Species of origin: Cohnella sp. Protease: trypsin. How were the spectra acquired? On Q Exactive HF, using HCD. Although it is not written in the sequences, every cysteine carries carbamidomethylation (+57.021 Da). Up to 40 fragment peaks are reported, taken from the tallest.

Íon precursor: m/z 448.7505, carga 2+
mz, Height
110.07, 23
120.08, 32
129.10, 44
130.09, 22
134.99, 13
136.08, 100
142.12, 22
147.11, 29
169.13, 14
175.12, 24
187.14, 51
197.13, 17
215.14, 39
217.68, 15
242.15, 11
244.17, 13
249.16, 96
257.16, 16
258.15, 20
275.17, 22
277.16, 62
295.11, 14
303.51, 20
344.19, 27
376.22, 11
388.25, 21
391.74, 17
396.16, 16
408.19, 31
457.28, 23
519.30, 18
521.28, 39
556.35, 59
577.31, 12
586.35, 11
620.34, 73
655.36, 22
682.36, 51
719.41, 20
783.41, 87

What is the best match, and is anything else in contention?
ITYMIQK, 0.99

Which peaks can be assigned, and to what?
147.11 (y1 +K), 275.17 (y2 +Q), 388.25 (y3 +I), 519.30 (y4 +M), 682.36 (y5 +Y), 783.41 (y6 +T), 215.14 (b2 +IT), 129.10 (y1-H2O), 130.09 (y1-NH3), 257.16 (y2-H2O), 258.15 (y2-NH3), 197.13 (b2-H2O), 187.14 (a2), 396.16 (internal TYM), 408.19 (internal YMI), 136.08 (imm(Y))